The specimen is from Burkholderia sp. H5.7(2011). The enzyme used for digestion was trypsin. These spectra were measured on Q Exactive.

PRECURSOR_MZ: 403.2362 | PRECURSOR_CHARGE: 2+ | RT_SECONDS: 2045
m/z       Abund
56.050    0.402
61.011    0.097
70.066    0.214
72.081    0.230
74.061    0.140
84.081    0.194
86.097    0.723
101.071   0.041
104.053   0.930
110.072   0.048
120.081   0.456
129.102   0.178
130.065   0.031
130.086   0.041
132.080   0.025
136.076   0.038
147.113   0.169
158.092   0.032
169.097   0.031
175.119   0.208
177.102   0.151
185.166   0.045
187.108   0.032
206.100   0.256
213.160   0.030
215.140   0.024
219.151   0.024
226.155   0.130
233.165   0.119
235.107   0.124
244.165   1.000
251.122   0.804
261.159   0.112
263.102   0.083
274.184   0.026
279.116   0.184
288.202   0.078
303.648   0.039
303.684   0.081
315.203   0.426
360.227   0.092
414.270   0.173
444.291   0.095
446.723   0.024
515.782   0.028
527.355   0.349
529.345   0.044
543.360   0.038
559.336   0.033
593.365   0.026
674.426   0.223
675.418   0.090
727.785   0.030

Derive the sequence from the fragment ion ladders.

Precursor record: m/z 403.2362 | charge 2+ | neutral mass 804.458 Da.

y-ion series, C-terminus onward, starting at 19.018 (water plus a proton):
y1 147.113: +128.095 = K
y2 244.165: +97.052 = P
y3 315.203: +71.038 = A
y4 414.270: +99.067 = V
y5 527.355: +113.085 = L/I
y6 674.426: +147.071 = F
How far from the last y ion to MH+? 131.04 = M

The spectrum matches MFIVAPK, whose calculated mass is 804.457 Da. The mass differences alone cannot distinguish L from I.

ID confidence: 0.99
Assigned peaks:
70.066 imm. P
72.081 imm. V
84.081 imm. K-NH3
86.097 imm. L/I
104.053 imm. M
120.081 imm. F
129.102 y1-H2O
130.086 y1-NH3
147.113 y1
169.097 internal AP
185.166 internal IV-CO
213.160 internal IV
226.155 y2-H2O
233.165 internal FI-CO
244.165 y2
251.122 a2
261.159 internal FI
279.116 b2
315.203 y3
360.227 internal FIV
414.270 y4
527.355 y5
674.426 y6